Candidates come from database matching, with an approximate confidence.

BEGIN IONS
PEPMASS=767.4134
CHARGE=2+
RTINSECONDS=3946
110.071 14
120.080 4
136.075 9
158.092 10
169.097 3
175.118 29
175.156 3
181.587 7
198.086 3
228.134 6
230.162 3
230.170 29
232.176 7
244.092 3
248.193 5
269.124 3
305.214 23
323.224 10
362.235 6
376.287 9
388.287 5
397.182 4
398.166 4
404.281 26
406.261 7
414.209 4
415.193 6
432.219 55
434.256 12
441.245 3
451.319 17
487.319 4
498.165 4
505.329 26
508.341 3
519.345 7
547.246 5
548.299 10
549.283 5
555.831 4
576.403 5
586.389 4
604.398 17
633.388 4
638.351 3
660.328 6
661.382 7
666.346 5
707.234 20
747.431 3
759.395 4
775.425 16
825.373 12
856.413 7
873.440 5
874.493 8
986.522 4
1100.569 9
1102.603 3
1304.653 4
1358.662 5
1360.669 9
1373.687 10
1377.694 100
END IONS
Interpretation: [TMTpro]-ENINVLDQER
How sure: 99%
Could also be: none
Monoisotopic mass: 1532.8119 Da
Error: +0.2 ppm
Explained intensity: 36%
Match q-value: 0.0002
Organism: Mus musculus
Measured neutral mass: 1532.812 Da
Order not shown by the fragments: Q8-E9
Annotated peaks: 175.118 is y_1, 432.219 is y_3, 547.246 is y_4, 660.328 is y_5, 759.395 is y_6, 873.440 is y_7, 986.522 is y_8, 1100.569 is y_9, 434.256 is b_1, 548.299 is b_2, 661.382 is b_3, 775.425 is b_4, 874.493 is b_5, 1102.603 is b_7, 158.092 is y_1-17, 414.209 is y_3-18, 415.193 is y_3-17, 856.413 is y_7-17, 406.261 is a_1, 633.388 is a_3, 747.431 is a_4, 441.245 is internal-NINV, 305.214 is whole tag

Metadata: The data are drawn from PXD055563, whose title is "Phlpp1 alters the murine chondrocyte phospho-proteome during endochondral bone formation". Taxonomy: Mus musculus. Sample conditions: material: chondrocytes; extract: total protein (unenriched); fraction: 03. Proteins were cut into peptides with trypsin. What were the spectra measured on? Orbitrap Fusion Lumos.